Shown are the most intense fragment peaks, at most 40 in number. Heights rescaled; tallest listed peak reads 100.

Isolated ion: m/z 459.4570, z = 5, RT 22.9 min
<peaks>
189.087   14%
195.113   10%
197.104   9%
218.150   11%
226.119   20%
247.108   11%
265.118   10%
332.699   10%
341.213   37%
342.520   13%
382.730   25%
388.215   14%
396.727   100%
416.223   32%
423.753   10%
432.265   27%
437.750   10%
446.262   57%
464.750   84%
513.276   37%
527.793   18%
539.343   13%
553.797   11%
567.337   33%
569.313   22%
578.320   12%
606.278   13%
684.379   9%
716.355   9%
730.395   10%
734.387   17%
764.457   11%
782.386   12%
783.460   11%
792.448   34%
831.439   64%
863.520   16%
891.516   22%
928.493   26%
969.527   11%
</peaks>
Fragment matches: 218.15 (y2 +AK); 734.39 (y6); 831.44 (y7 +P); 416.22 (y7^2); 928.49 (y8 +P); 464.75 (y8^2); 513.28 (y9^2 +P); 342.52 (y9^3); 567.34 (b5); 332.70 (b6^2 +P); 792.45 (b7 +Q); 396.73 (b7^2); 891.52 (b8 +V); 446.26 (b8^2); 527.79 (b9^2 +Y); 578.32 (b10^2 +T); 197.10 (b2-NH3); 388.22 (b7-NH3^2); 437.75 (b8-NH3^2); 569.31 (b10-H2O^2); 539.34 (a5); 764.46 (a7); 863.52 (a8); 195.11 (internal PP); 226.12 (internal PQ); 247.11 (internal YT-H2O); 265.12 (internal YT)
Putative peptide: GRPK[Carbamidomethyl]APQVYTIPPPKEQMAK (confidence 60%) / [Carbamidomethyl]-GRPKAPQVYTIPPPKEQMAK (confidence 10%) / none of these (confidence 30%)
Positional isomers that this scan does not fully resolve.
Precursor neutral mass: 2292.249 Da

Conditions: Protease used: trypsin. Tandem mass spectra were obtained on Q Exactive by means of HCD fragmentation.